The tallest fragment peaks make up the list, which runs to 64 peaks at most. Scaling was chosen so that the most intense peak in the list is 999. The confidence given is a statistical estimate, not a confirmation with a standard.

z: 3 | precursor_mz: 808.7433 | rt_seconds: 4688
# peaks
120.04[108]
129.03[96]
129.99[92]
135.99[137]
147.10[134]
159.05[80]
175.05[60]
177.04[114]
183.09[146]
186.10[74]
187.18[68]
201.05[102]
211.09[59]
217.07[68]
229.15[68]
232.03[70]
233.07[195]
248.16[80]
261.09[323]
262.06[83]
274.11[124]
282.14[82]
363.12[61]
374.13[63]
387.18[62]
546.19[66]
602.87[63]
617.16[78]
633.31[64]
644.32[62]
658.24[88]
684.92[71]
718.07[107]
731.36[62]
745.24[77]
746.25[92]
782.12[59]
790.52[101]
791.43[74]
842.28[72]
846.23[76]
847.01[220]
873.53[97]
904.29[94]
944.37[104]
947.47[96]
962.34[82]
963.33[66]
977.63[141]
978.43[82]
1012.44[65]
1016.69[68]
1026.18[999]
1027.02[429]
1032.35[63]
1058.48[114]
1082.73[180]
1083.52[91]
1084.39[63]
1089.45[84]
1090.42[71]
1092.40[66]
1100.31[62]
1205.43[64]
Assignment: YPIPFDSRPFDETIEAGQITK
Certainty: 0.99
Modified residues: none | Formula: C111H166N26O35 | Theoretical neutral mass: 2423.2009 Da | Precursor mass error: +3.0 ppm | Bonds covered: 8 of 20 | Species: Exaiptasia diaphana | Neutral mass: 2423.208 Da | Residues the ladder does not order: Y1-P2, F5-I14, G17-I19
Labelled peaks: [(147.10, "y1"), (248.16, "y2"), (546.19, "y5"), (617.16, "y6"), (746.25, "y7"), (977.63, "y17++"), (1026.18, "y18++"), (1082.73, "y19++"), (261.09, "b2"), (374.13, "b3"), (129.03, "y1-H2O"), (233.07, "a2"), (904.29, "y16++ or b15++"), (1089.45, "y10 or b19++"), (120.04, "immonium F"), (135.99, "immonium Y")]

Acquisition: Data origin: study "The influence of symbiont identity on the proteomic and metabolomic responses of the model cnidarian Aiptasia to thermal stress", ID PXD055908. Taxon: Exaiptasia diaphana. Experimental condition: material: host tissue fraction (symbionts removed). Enzyme: trypsin. MS2 spectra: HCD, acquired on Orbitrap Fusion Lumos. The fragment scans are low resolution (about ±0.5 m/z).